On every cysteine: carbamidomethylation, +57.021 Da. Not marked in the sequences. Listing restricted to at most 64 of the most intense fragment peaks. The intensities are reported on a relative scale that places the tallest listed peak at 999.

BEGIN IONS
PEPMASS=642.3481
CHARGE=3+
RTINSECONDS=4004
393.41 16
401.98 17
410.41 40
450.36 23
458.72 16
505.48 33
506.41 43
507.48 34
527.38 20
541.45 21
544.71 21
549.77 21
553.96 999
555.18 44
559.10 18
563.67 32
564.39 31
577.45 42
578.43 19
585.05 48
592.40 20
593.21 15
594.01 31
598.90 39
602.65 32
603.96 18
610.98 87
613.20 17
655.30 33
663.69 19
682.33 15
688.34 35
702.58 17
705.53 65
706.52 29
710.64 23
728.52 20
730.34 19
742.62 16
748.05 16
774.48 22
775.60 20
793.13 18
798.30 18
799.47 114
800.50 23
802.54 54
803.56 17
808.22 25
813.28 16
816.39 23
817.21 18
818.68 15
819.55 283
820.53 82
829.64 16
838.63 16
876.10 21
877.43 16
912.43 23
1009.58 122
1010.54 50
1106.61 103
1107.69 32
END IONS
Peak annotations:
b_8++: 410.41
y_9++: 505.48
b_5: 506.41
y_10++: 553.96
b_6: 577.45
b_6 iso1: 578.43
b_12++: 592.40
y_11++: 610.98
b_7: 705.53
b_7 iso1: 706.52
y_13++: 710.64
y_7: 799.47
y_7 iso1: 800.50
b_8: 819.55
b_8 iso1: 820.53
y_9: 1009.58
y_9 iso1: 1010.54
y_10: 1106.61
y_10 iso1: 1107.69
Leading candidate: IHAALAQNPPIGSFDVFK
Reliability: 99%
Mods: none
Precursor mass error: +0.9 ppm
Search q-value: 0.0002
From protein: Sugar phosphate phosphatase (CCDC170, A0A8V0XT60)
Protein positions: 123-140
Taxon: Gallus gallus
Precursor neutral mass: 1924.022 Da
Stretches of unproven order: I1-L5, P10-I11, S13-K18

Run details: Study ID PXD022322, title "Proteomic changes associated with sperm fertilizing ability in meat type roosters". Sample from Gallus gallus. Sample details: material: spermatozoa. The proteins underwent trypsin digestion. The peptides were measured on LTQ Orbitrap Velos. Expect fragment mass errors of up to 0.5 m/z.